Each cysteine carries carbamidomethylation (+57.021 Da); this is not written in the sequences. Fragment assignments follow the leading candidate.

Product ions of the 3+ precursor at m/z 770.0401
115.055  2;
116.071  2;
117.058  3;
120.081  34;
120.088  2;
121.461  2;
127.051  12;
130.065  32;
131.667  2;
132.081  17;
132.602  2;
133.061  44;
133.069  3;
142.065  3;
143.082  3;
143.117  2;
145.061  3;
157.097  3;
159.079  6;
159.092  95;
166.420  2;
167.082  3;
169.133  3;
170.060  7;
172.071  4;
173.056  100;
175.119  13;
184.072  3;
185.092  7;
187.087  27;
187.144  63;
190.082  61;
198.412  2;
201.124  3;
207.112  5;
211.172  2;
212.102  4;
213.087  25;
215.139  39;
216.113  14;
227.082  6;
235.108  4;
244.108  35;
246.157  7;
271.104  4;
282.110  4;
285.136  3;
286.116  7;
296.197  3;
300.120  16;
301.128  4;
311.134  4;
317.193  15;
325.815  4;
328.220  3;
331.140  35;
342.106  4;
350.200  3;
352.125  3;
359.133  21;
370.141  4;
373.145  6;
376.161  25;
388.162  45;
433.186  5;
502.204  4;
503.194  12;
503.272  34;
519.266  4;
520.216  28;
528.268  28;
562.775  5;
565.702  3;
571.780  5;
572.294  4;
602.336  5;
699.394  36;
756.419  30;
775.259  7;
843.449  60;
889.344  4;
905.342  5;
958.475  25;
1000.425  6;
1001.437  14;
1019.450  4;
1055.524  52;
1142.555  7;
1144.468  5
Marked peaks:
* 175.119 = y1
* 246.157 = y2
* 317.193 = y3
* 503.272 = y4
* 602.336 = y5
* 699.394 = y6
* 350.200 = y6++
* 756.419 = y7
* 843.449 = y8
* 958.475 = y9
* 1055.524 = y10
* 528.268 = y10++
* 1142.555 = y11
* 571.780 = y11++
* 215.139 = b2
* 328.220 = b3
* 519.266 = y10-H2O++
* 562.775 = y11-H2O++
* 187.144 = a2
* 127.051 = int(SG-H2O)
* 143.082 = int(AA)
* 145.061 = int(SG)
* 157.097 = int(SP-CO)
* 167.082 = int(SP-H2O)
* 172.071 = int(NG)
* 185.092 = int(SP)
* 201.124 = int(IS)
* 207.112 = int(SF-CO)
* 213.087 = int(PD)
* 235.108 = int(SF)
* 282.110 = int(SPD-H2O)
* 300.120 = int(SPD)
* 120.081 = imm. F
* 159.092 = imm. W
Best match: TLISNGQSMSFSPDSGPVWAAR
Confidence: 99%
Matched intensity: 50%; Cleavages seen: 13 of 21; Protein's organism: Homo sapiens

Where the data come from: The sample originates from Homo sapiens. Fragmentation used: HCD.